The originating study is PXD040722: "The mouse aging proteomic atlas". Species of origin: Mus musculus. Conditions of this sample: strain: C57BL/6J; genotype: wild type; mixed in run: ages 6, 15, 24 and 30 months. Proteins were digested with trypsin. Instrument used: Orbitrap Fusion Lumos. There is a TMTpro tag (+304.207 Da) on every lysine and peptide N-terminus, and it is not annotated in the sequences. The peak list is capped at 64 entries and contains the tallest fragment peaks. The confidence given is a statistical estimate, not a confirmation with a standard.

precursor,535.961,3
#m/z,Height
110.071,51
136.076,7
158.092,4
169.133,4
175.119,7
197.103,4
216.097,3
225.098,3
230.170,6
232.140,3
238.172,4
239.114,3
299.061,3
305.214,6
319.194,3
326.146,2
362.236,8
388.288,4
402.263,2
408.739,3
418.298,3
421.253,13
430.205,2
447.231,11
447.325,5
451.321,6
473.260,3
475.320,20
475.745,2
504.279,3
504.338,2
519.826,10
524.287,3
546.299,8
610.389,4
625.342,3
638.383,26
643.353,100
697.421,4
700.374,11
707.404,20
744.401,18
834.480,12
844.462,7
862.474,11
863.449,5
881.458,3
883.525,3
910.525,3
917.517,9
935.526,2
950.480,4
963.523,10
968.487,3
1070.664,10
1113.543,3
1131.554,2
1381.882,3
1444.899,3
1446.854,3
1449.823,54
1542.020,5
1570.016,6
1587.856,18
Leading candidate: GIYSHTPVSQGR, probability 0.99
Elemental formula: C64[13C]7H113N19[15N]2O21 | Calculated monoisotopic mass: 1604.8595 Da | Bond coverage: 10 of 11 | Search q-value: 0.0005 | Protein: Tubulointerstitial nephritis antigen-like (Tinagl1, Q99JR5) | Location: 378-389 | Protein's organism: Mus musculus | Precursor neutral mass: 1604.861 Da | Stretches of unproven order: S9-Q10
Peak identities: y6 643.353, H immonium 110.071, b3 638.383, b4-H2O 707.404, b2 475.320, y7 744.401, a5 834.480, y4 447.231, b5 862.474, b6 963.523, y5 546.299, b1 362.236, Y immonium 136.076, y1 175.119, b5-H2O 844.462, whole tag 305.214, y8-H2O 863.449, a2 447.325, a3 610.389, y9-H2O 950.480, int SH-CO 197.103, y1-NH3 158.092, y10-H2O 1113.543, y9 968.487, y8 881.458, int SH 225.098, b6-H2O++ 473.260, y6-H2O 625.342, int HT 239.114, y2 232.140, int SQ 216.097, a6 935.526, y9-H2O++ 475.745, y10 1131.554, int SHT 326.146, y4-NH3 430.205